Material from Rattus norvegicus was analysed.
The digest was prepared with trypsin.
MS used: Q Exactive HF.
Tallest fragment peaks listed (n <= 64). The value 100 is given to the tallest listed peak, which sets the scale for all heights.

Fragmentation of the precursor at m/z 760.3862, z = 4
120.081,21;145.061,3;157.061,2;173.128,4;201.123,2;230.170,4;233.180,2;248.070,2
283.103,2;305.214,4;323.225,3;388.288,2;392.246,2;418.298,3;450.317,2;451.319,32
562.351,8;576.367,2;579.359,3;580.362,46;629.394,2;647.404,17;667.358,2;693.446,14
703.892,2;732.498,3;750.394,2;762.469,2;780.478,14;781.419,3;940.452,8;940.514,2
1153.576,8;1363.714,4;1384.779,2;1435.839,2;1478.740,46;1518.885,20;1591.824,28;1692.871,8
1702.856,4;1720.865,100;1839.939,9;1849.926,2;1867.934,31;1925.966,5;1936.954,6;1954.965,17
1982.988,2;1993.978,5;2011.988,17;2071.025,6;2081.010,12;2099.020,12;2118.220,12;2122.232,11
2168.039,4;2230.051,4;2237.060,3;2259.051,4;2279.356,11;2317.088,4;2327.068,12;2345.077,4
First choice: (tmtpro)-SSSTTGDGRPLDIEFSGSC(cam)SLEK(tmtpro)
Match probability: 99%
Modified residues: a TMTpro tag on the N-terminus, carbamidomethylation on C19 and a TMTpro tag on K23
Molecular formula: C115[13C]14H210N30[15N]4O47S
Precursor error: -0.1 ppm
Explained intensity: 77%
Bonds covered: 16 of 22
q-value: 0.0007
Neutral mass: 3037.516 Da
Ion assignments: b14 1720.865 | b12 1478.740 | y2 580.362 | y1 451.319 | b15 1867.934 | b13 1591.824 | immonium F 120.081 | b16 1954.965 | b17 2011.988 | y4 780.478 | y3 693.446 | b18-18 2081.010 | b18 2099.020 | a15 1839.939 | y2-18 562.351 | a14 1692.871 | b7 940.452 | b9 1153.576 | a18 2071.025 | b16-18 1936.954 | b17-18 1993.978 | int(SL-28) 173.128 | cleaved tag 305.214 | b19 2259.051 | b11 1363.714 | b14-18 1702.856 | int(SG) 145.061 | y4-18 762.469 | b15-18 1849.926 | int(SC(cam)) 248.070 | b4 667.358 | y5 940.514 | int(SL) 201.123 | b1 392.246 | b5-18 750.394